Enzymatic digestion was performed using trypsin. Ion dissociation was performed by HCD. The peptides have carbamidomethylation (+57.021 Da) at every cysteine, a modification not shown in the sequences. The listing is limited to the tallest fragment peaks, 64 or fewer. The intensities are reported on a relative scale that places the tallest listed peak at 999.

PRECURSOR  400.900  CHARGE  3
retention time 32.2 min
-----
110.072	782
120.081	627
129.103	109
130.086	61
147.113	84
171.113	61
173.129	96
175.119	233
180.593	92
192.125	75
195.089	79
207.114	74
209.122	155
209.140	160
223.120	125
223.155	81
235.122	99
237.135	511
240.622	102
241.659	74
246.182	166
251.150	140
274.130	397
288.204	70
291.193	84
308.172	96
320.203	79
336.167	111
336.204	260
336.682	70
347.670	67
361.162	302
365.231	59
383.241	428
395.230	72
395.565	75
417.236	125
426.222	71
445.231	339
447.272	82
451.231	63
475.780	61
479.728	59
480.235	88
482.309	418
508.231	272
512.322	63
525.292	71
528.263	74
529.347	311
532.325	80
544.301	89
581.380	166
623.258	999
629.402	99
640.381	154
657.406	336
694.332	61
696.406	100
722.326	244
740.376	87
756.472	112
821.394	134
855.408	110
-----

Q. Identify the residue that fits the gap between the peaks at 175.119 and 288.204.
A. The residue mass of leucine or isoleucine (L/I) is 113.084, which matches the gap of 113.085.

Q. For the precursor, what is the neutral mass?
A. 1199.678 Da, from (m/z − 1.00728) × 3.

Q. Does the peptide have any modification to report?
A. Negative.

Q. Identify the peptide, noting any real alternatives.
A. HLGHVQQLLR, 0.90

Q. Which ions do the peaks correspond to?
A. 110.072 is Imm-H; 175.119 is y1; 223.120 is b4++; 223.155 is a2; 251.150 is b2; 288.204 is y2; 308.172 is b3; 336.682 is b6++; 395.230 is prec-NH3+++; 395.565 is prec-NH3+++ isotope; 417.236 is a4; 445.231 is b4; 447.272 is y7++; 475.780 is y8++; 512.322 is y4-NH3; 529.347 is y4; 532.325 is y9++; 544.301 is b5; 640.381 is y5-NH3; 657.406 is y5; 756.472 is y6

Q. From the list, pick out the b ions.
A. b2, b3, b4, b5 and b6.

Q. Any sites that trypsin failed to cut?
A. None were missed.